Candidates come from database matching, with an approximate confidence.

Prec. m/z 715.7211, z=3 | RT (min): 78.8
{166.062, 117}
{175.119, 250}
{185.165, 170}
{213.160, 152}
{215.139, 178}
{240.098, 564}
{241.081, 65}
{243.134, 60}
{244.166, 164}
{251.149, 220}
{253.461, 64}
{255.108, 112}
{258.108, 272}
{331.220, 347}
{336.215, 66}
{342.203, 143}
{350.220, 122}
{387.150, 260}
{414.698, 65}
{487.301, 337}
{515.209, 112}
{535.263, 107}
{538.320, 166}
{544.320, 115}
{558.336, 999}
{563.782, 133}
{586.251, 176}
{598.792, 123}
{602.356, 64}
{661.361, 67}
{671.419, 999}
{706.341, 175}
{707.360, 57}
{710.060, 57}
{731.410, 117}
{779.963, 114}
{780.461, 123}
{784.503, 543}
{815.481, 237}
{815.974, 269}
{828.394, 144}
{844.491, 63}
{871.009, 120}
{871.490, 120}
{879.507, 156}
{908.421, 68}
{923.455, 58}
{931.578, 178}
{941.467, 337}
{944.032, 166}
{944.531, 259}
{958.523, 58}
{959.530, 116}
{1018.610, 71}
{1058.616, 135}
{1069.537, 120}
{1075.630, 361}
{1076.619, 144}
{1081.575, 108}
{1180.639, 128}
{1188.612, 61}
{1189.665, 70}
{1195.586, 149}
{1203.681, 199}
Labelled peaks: 240.098 [internal-QE-H2O], 244.166 [y2], 258.108 [internal-QE], 336.215 [y6(2+)], 487.301 [y4], 538.320 [y10(2+)], 558.336 [y5], 598.792 [b11-H2O(2+)], 602.356 [y11(2+)], 671.419 [y6], 779.963 [y14(2+)], 780.461 [y14(2+) iso1], 784.503 [y7], 815.481 [y15(2+)], 879.507 [y16(2+)], 931.578 [y8], 944.032 [y17(2+)], 944.531 [y17(2+) iso1], 1018.610 [y9], 1058.616 [y10-NH3], 1075.630 [y10], 1203.681 [y11]
Likeliest peptide: (carb)-SQEQANKIQGSFLLASRPK
Posterior probability: 85%
Mass error: +3.6 ppm; Explained intensity: 53%; Bonds covered: 13 of 18; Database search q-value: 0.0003; Protein's organism: Nematostella vectensis; Neutral mass: 2144.141 Da; Residues the ladder does not order: S1-Q2, N6-I8, S16-R17, P18-K19

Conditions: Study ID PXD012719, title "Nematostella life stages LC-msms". The sample originates from Nematostella vectensis. Protein digestion was performed with trypsin. The measurements used Q Exactive as the mass spectrometer and HCD for fragmentation.